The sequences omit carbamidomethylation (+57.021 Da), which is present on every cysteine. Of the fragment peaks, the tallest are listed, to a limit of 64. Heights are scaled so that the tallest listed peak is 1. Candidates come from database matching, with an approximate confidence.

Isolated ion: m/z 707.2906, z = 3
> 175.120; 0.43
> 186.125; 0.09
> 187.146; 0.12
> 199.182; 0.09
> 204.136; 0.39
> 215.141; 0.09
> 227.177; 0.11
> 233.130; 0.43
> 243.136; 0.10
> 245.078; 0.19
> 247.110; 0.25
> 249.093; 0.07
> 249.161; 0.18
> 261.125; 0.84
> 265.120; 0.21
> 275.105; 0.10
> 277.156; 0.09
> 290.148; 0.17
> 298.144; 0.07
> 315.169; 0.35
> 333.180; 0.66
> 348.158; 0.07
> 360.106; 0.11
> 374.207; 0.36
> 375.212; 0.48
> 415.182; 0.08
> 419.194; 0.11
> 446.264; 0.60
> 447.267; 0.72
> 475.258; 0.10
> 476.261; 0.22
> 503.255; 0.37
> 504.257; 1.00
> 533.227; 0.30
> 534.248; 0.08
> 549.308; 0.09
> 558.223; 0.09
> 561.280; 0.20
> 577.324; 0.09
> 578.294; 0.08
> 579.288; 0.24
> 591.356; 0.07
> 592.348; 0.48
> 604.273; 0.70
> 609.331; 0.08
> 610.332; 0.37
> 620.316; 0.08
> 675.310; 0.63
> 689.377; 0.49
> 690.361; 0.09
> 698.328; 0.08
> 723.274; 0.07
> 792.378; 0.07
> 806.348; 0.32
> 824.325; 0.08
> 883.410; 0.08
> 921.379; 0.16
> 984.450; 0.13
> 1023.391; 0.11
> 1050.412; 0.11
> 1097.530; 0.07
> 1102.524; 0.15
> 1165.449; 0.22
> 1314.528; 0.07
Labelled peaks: 175.120 [y1 +R], 290.148 [y2 +D], 419.194 [y3 +E], 604.273 [y5 +AN], 675.310 [y6 +A], 806.348 [y7 +M], 921.379 [y8 +D], 1165.449 [y10 +DE], 275.105 [b2-H2O], 723.274 [b6-H2O], 824.325 [b7-H2O], 265.120 [a2], 348.158 [internal VM[Oxidation]T], 360.106 [internal DED]
Likeliest peptide: EYN[Deamidated]SVM[Oxidation]TLDEDMAANEDR, strong, 90%
Mass error: +6.7 ppm
Explained intensity: 22%
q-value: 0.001
Residues whose order the peaks leave open: E1-L8, D9-E10, A14-N15

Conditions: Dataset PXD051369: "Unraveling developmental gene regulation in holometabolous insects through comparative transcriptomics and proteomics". The sample was taken from Bombyx mori. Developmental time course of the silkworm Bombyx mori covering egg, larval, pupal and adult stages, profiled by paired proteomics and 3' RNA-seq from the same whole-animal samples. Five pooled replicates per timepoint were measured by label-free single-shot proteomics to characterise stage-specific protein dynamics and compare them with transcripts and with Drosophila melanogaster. The sample: material: whole animal; time: egg, freshly laid (white); stage: egg. Proteins were cut into peptides with trypsin. Peptides were fragmented with HCD and the spectra were recorded on Orbitrap Exploris 480.